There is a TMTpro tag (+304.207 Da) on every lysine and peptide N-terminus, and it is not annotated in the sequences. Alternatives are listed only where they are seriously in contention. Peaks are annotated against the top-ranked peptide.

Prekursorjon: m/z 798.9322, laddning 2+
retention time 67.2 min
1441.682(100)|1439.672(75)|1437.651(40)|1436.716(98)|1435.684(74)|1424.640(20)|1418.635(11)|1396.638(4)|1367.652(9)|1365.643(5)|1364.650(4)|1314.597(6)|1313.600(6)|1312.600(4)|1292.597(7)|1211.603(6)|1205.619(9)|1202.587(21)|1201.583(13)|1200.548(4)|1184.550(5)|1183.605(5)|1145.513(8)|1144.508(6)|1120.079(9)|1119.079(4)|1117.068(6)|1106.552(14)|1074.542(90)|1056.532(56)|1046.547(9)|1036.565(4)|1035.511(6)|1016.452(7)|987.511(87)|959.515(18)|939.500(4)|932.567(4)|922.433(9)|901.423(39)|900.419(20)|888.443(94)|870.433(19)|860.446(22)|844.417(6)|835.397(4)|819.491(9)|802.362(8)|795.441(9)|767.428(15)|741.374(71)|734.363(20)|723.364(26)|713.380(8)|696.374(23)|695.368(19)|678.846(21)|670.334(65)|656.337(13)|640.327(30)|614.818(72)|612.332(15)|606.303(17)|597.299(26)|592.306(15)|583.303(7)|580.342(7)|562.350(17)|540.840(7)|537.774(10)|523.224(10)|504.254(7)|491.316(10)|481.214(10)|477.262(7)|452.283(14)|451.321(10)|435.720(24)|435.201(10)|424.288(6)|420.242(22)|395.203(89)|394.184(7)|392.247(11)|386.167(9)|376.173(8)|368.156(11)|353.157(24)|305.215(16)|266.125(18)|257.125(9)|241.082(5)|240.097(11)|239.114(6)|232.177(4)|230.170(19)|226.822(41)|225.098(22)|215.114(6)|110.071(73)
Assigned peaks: 435.201 [y3], 835.397 [y7], 922.433 [y8], 1035.511 [y9], 1106.552 [y10], 1205.619 [y11], 392.247 [b1], 491.316 [b2], 562.350 [b3], 819.491 [b6], 932.567 [b7], 305.215 [cleaved tag]
Sequences that fit: {"SVAISGLTEMER": "very likely"}
Chemical formula: C61[13C]7H118N16[15N]2O23S
Calculated monoisotopic mass: 1595.8513 Da
Explained intensity: 6%
Protein: Uncharacterized protein (Bd3839, Q6MGT3)
Position in protein: 203-214
Protein's organism: Bdellovibrio bacteriovorus
Residues the ladder does not order: T8-E9, M10-R12

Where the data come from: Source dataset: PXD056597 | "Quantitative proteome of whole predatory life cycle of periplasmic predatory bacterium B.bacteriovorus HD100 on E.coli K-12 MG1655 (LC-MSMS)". The sample material stems from Bdellovibrio bacteriovorus HD100. Protease: trypsin. What were the spectra measured on? Orbitrap Fusion Lumos.